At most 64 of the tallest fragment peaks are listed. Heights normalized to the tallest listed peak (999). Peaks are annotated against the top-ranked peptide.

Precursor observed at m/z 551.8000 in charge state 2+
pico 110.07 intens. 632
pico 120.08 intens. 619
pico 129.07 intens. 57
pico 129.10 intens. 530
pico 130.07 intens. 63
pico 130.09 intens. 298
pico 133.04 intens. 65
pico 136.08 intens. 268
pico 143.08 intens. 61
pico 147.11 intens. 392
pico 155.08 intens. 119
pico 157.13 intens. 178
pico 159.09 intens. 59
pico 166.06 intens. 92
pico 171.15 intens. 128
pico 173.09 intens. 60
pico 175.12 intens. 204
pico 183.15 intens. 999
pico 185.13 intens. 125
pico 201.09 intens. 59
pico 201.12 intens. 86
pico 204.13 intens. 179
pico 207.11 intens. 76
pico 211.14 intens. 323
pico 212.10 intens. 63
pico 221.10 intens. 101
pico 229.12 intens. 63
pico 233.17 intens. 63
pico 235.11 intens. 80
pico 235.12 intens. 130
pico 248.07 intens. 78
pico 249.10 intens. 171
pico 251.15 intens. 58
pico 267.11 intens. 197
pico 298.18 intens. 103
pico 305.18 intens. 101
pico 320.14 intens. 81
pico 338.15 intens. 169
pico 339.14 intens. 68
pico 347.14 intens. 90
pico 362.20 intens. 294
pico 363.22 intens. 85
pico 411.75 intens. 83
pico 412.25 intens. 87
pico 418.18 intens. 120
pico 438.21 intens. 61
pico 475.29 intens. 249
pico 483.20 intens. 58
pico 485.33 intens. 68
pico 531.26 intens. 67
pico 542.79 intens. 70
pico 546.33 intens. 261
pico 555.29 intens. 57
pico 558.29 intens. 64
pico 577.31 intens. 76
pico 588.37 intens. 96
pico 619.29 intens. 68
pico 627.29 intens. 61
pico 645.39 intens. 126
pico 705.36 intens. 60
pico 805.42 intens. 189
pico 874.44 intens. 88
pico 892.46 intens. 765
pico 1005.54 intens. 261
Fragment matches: 147.11 = y(1) +K; 204.13 = y(2) +G; 305.18 = y(3) +T; 362.20 = y(4) +G; 475.29 = y(5) +L; 546.33 = y(6) +A; 645.39 = y(7) +V; 805.42 = y(8) +C[+57.0215]; 892.46 = y(9) +S; 1005.54 = y(10) +I; 211.14 = b(2) +PI; 298.18 = b(3) +S; 129.10 = y(1)-H2O; 130.09 = y(1)-NH3; 874.44 = y(9)-H2O; 183.15 = a(2); 542.79 = precursor-H2O^2+; 157.13 = internal AL-CO; 185.13 = internal AL; 201.12 = internal IS; 248.07 = internal SC[+57.0215]; 347.14 = internal SC[+57.0215]V; 418.18 = internal SC[+57.0215]VA; 133.04 = C(cam) immonium
Proposed peptide: PISC[+57.0215]VALGTGK (confidence 50%); or PLSC[+57.0215]VALGTGK (confidence 50%)
The I/L forms fit the peaks equally well.
Neutral mass: 1101.585 Da

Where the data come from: Protease for the digest: trypsin. Instrument: Orbitrap Exploris 480, HCD.